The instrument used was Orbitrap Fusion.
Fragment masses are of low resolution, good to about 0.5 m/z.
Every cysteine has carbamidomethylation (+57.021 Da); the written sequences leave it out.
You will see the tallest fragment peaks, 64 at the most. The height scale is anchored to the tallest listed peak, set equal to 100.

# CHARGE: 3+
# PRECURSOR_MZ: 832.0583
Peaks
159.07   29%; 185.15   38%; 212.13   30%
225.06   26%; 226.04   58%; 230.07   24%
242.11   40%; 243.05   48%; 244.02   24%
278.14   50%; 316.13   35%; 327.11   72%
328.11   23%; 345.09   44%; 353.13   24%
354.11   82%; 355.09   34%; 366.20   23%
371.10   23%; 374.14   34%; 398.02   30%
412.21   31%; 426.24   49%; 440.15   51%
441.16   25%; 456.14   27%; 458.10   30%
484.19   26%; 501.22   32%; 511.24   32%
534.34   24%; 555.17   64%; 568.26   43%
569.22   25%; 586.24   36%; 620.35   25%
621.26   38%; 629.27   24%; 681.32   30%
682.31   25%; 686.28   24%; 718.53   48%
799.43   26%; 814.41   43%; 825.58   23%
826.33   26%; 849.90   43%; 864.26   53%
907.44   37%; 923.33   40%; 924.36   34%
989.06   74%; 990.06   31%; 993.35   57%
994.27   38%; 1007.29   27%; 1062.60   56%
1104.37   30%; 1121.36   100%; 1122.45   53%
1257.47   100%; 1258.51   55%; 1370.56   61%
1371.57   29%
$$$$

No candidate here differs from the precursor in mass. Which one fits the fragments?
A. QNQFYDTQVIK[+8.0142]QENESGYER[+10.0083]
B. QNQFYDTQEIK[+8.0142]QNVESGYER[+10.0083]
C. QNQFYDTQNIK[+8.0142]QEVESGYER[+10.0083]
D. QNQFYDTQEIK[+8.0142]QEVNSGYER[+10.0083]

A = QNQFYDTQVIK[+8.0142]QENESGYER[+10.0083].

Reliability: very high
Ions assigned:
  185.15 y(1) +R[+10.0083]
  534.34 y(4) +GYE
  621.26 y(5) +S
  864.26 y(7) +NE
  993.35 y(8) +E
  1121.36 y(9) +Q
  1257.47 y(10) +K[+8.0142]
  629.27 y(10)^2+
  1370.56 y(11) +I
  686.28 y(11)^2+
  799.43 y(13)^2+ +QV
  849.90 y(14)^2+ +T
  907.44 y(15)^2+ +D
  989.06 y(16)^2+ +Y
  1062.60 y(17)^2+ +F
  243.05 b(2) +QN
  371.10 b(3) +Q
  681.32 b(5) +FY
  620.35 y(10)-18^2+
  225.06 b(2)-18
  353.13 b(3)-18
  1007.29 b(8)-18
  826.33 parent-18^3+
  994.27 y(8) M+1
  1122.45 y(9) M+1
  1258.51 y(10) M+1
  1371.57 y(11) M+1